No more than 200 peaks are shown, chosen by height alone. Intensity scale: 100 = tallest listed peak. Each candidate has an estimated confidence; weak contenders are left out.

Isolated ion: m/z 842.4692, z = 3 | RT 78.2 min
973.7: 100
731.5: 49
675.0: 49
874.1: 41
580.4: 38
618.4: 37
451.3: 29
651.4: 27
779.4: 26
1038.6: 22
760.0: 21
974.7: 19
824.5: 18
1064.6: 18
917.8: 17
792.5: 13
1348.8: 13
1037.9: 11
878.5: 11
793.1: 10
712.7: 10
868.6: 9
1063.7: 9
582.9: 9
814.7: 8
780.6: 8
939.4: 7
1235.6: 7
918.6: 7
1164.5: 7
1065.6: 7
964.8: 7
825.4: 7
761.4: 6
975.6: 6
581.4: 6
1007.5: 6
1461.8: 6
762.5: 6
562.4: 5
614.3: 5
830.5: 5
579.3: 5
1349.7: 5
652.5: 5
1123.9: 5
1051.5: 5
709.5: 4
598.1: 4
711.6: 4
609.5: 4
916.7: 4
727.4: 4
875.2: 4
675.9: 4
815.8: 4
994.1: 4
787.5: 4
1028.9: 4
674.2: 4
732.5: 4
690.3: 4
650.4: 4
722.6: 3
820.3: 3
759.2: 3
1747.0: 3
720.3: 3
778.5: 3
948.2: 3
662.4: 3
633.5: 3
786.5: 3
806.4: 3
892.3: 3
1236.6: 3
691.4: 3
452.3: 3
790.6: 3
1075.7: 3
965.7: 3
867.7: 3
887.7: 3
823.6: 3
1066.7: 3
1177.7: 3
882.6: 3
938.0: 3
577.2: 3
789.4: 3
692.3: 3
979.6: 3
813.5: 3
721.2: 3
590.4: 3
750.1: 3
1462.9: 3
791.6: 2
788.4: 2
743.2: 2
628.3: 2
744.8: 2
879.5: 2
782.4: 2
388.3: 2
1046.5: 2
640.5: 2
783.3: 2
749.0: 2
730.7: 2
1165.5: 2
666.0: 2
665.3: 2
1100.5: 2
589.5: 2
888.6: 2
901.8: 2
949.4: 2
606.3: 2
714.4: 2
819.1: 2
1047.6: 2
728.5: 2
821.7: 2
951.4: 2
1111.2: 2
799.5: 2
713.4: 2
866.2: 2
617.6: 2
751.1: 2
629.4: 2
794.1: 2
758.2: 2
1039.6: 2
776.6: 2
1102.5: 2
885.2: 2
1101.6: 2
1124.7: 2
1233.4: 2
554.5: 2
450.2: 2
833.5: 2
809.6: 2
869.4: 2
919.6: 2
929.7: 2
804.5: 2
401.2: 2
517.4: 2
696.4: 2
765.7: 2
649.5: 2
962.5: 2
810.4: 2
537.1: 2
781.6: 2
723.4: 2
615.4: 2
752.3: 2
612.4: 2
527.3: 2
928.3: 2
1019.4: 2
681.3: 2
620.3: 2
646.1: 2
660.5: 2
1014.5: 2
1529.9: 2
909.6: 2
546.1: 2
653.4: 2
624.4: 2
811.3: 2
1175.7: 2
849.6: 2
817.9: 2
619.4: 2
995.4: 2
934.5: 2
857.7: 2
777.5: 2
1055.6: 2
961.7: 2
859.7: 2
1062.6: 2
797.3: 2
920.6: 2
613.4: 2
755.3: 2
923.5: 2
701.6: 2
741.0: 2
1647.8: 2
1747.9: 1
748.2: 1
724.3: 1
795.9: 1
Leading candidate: [TMTpro]-STINESDIAILGEVQAEK[TMTpro]
Estimated probability: 99%
Mods: a TMTpro tag on the N-terminus and a TMTpro tag on K18 | Formula: C97[13C]14H187N23[15N]4O38 | Calculated monoisotopic mass: 2524.3881 Da | Precursor mass error: -0.9 ppm | Cleavages seen: 12 of 17 | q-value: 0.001 | From protein: ABC-type organic anion transporter ABCA8 (ABCA8, O94911) | Stretches of unproven order: S1-I3, N4-D7
Assignments: 973.7 is b16 2+; 731.5 is b11 2+; 675.0 is b10 2+; 874.1 is b14 2+; 580.4 is y2; 618.4 is b9 2+; 451.3 is y1; 651.4 is y3; 779.4 is y4; 760.0 is b12 2+; 824.5 is b13 2+; 1064.6 is y7; 1348.8 is b10; 1037.9 is b17 2+; 878.5 is y5; 582.9 is b8 2+; 780.6 is y4 iso1; 1235.6 is b9; 1164.5 is b8; 1065.6 is y7 iso1; 761.4 is y4-H2O; 581.4 is y2 iso1; 1007.5 is y6; 1461.8 is b11; 562.4 is y2-H2O; 1349.7 is b10 iso1; 652.5 is y3 iso1; 1051.5 is b7; 1747.0 is b14; 1236.6 is b9 iso1; 452.3 is y1 iso1; 1177.7 is y8; 1462.9 is b11 iso1; 879.5 is y5 iso1; 1165.5 is b8 iso1; 606.3 is b3; 1747.9 is b14 iso1

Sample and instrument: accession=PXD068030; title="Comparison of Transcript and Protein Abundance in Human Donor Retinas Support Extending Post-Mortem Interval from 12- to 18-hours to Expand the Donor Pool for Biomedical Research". Derived from Homo sapiens. Recorded for this sample: material: retina (macular punch inferior to fovea); mixed in multiplex: post-mortem interval 12 h and 18 h, 7 donors; fraction: high pH fraction 22% acetonitrile. Digestion of the proteins employed trypsin. Spectra were recorded on Orbitrap Eclipse using CID fragmentation. Fragments were measured at unit resolution, so match them within 0.5 m/z.